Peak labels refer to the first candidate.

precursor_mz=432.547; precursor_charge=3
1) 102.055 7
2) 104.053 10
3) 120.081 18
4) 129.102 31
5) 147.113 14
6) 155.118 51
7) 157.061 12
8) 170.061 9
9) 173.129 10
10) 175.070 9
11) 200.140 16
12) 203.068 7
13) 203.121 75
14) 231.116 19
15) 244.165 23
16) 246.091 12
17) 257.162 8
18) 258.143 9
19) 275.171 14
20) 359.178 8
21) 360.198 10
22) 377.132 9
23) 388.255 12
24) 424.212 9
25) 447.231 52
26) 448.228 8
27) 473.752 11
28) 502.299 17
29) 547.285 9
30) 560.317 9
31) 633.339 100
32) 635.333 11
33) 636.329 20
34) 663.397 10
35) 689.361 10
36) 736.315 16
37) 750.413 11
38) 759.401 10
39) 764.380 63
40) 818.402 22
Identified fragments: 360.198 [y_3+ +NAR], 447.231 [y_4+ +S], 560.317 [y_5+ +I], 689.361 [y_6+ +E], 818.402 [y_7+ +E], 473.752 [y_8++ +K], 547.285 [y_9++ +F], 203.068 [b_2+ +SD], 736.315 [b_6+], 175.070 [a_2+], 102.055 [Imm-E], 120.081 [Imm-F]
Possible identities:
1) SDFKEEISNAR (prob. 99%)
Molecular formula: C54H86N16O21 | Theoretical neutral mass: 1294.6153 Da | Matched intensity: 23% | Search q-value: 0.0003 | Source protein: Multifunctional fusion protein (fabZ, F0RCQ3) | Position in protein: 183-193 | Residues whose order the peaks leave open: S1-D2, N9-R11

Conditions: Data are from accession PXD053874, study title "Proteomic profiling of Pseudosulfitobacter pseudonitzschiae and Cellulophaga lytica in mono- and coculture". The study's record names Cellulophaga lytica and Pseudosulfitobacter pseudonitzschiae. Experimental condition: material: cells from agar colonies; medium: RMAR agar (1.2% agar). The enzyme used for digestion was trypsin. The mass spectrometer used was Orbitrap Exploris 480, with HCD as the fragmentation method.